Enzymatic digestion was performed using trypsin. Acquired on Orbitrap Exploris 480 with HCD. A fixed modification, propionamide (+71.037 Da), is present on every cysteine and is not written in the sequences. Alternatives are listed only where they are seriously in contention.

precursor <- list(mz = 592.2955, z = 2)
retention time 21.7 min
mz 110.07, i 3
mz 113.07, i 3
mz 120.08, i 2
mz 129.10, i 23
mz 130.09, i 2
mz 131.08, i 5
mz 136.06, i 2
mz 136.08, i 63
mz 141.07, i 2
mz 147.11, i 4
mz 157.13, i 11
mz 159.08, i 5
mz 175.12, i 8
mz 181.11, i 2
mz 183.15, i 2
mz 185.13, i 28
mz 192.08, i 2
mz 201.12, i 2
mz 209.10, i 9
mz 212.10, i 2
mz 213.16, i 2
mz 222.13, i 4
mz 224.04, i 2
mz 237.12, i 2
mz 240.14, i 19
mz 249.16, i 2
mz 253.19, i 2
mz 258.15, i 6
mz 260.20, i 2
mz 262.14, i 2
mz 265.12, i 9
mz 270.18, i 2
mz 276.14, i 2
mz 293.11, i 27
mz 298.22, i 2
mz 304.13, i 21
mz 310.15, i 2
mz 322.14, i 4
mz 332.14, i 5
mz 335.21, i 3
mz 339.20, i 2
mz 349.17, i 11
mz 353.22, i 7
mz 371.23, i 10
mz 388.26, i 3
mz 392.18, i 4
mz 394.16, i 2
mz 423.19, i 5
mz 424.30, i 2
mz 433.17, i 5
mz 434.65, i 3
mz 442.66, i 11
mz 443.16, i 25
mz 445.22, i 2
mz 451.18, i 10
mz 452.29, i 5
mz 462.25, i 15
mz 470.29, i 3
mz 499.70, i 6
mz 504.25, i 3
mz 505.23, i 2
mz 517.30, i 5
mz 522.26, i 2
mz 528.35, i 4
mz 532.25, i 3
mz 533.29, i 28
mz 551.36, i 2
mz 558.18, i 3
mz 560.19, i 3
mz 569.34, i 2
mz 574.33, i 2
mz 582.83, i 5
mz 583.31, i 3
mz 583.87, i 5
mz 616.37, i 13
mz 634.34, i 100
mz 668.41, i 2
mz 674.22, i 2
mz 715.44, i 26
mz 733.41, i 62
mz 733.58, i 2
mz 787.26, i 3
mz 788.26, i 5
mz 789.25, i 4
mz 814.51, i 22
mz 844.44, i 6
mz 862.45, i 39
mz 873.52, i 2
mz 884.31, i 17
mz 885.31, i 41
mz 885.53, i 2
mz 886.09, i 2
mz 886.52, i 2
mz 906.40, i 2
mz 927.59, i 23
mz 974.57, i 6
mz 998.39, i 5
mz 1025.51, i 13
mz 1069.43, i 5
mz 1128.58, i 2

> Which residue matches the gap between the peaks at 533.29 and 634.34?
The peaks are 101.05 apart, matching threonine (T) with residue mass 101.05.

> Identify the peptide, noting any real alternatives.
GTYEVTAICR [confident, 99%]

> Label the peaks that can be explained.
131.08 a(2), 136.08 immonium Y, 141.07 b(2)-H2O, 157.13 int AI-CO, 159.08 b(2), 175.12 y(1), 185.13 int AI, 201.12 int VT, 237.12 int TY-CO, 265.12 int TY, 293.11 int YE, 304.13 b(3)-H2O, 322.14 b(3), 332.14 y(2)-NH3, 349.17 y(2), 392.18 int YEV, 423.19 a(4), 433.17 b(4)-H2O, 445.22 y(3)-NH3, 451.18 b(4), 462.25 y(3), 504.25 y(8)-H2O^2, 532.25 b(5)-H2O, 533.29 y(4), 634.34 y(5), 733.41 y(6), 844.44 y(7)-H2O, 862.45 y(7), 1025.51 y(8)
Further peaks fit a co-eluting peptide: EKLVVVEQLK, charge 2, m/z 592.87; its peaks: 147.11 y(1), 258.15 b(2), 260.20 y(2), 371.23 b(3), 388.26 y(3), 517.30 y(4), 616.37 y(5), 715.44 y(6), 814.51 y(7), 927.59 y(8)